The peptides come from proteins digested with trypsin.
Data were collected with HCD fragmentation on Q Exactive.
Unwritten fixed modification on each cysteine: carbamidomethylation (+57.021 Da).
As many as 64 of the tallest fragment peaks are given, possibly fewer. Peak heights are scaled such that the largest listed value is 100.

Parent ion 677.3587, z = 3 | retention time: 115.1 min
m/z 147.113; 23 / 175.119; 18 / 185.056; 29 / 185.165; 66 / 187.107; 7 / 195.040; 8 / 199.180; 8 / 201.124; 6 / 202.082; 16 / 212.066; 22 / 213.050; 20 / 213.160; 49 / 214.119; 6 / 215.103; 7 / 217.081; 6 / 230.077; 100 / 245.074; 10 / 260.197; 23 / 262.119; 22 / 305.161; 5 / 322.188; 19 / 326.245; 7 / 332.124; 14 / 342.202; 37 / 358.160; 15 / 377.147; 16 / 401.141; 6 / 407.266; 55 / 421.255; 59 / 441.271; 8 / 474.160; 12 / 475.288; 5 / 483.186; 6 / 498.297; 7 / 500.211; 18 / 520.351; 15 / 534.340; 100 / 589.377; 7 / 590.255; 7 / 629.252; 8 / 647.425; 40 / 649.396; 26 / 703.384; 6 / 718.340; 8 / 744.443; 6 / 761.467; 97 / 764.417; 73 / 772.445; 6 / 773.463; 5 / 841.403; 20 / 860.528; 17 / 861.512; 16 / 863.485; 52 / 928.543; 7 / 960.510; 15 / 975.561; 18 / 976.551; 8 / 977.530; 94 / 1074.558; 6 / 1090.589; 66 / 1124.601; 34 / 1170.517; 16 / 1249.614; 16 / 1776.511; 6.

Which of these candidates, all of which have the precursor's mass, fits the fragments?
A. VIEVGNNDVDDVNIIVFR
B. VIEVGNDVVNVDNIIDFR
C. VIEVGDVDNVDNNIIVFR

A, VIEVGNNDVDDVNIIVFR. Compare the matched b and y ions: 15 for A, 6 for B and 10 for C.

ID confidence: 99%
Fragment matches: y4 (534.340) | internal ND (230.077) | y6 (761.467) | y9 (1090.589) | a2 (185.165) | y3 (421.255) | b2 (213.160) | y5 (647.425) | b3 (342.202) | b8 (841.403) | y2 (322.188) | y8 (975.561) | y1 (175.119) | y7 (860.528) | internal ND-CO (202.082) | b11 (1170.517) | b4 (441.271) | internal DV-CO (187.107) | internal DV (215.103) | b5 (498.297) | internal IIV (326.245) | y6-NH3 (744.443) | internal GNND (401.141) | internal VN (214.119) | y2-NH3 (305.161)